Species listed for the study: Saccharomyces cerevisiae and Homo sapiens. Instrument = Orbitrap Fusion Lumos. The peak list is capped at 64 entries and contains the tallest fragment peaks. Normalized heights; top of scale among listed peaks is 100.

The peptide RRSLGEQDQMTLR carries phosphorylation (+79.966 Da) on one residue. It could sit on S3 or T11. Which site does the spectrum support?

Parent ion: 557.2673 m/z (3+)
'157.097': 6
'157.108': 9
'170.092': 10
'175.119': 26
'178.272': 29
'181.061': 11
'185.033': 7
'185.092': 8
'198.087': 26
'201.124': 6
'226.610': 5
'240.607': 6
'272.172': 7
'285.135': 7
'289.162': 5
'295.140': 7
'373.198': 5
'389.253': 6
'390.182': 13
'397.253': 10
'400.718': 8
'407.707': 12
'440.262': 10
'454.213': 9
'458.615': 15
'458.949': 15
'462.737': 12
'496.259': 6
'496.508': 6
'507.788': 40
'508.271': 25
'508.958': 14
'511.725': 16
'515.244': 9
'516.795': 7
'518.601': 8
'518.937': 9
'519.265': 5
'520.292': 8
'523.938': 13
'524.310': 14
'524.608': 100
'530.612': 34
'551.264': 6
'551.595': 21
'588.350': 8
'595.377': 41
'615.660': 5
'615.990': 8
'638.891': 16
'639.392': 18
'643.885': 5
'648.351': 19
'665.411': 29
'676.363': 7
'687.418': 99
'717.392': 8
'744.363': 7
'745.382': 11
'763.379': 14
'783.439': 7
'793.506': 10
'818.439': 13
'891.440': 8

It is S3, and not T11, that fits b8²⁺ at 511.725, y5 at 648.351 and y6 at 763.379. The modification is assigned to S3: RRS[Phospho]LGEQDQMTLR.

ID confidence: 99%
Fragment ions:
b2²⁺ 157.108
y1 175.119
b3²⁺ 240.607
y3 389.253
b6²⁺ 390.182
b7²⁺ 454.213
b8-H3PO4²⁺ 462.737
b8²⁺ 511.725
y4 520.292
precursor-H3PO4³⁺ 524.608
precursor-H2O³⁺ 551.264
precursor-NH3³⁺ 551.595
y5 648.351
y6 763.379
y7 891.440